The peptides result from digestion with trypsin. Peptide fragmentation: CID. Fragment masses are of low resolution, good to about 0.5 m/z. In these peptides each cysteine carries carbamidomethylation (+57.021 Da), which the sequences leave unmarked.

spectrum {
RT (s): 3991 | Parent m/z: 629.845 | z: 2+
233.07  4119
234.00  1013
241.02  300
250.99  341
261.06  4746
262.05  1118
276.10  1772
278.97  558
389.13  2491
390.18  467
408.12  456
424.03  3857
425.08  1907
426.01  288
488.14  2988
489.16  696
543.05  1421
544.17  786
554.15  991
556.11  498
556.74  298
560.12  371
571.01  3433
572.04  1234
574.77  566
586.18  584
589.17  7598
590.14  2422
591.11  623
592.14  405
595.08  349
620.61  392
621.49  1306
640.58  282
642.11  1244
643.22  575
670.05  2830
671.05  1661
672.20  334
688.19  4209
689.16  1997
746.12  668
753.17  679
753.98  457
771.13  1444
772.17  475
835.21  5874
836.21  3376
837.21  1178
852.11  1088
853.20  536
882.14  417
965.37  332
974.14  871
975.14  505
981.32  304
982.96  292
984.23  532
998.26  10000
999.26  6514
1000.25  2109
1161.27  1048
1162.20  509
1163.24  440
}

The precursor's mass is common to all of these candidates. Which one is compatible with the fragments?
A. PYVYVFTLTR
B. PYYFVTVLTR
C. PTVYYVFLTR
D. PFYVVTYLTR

B; PYYFVTVLTR.

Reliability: almost certain, 99%
Ions assigned: a2 = 233.07, b2 = 261.06, y2 = 276.10, y3 = 389.13, y3+i = 390.18, b3 = 424.03, y4 = 488.14, y4+i = 489.16, a4 = 543.05, b4 = 571.01, b4+i = 572.04, y5 = 589.17, y5+i = 590.14, prec-18(2+) = 620.61, prec-17(2+) = 621.49, a5 = 642.11, b5 = 670.05, y6 = 688.19, y6+i = 689.16, b6-18 = 753.17, b6 = 771.13, b6+i = 772.17, y7 = 835.21, y7+i = 836.21, b7-18 = 852.11, b7-18+i = 853.20, b8-18 = 965.37, y8-17 = 981.32, y8 = 998.26, y8+i = 999.26, y9 = 1161.27, y9+i = 1162.20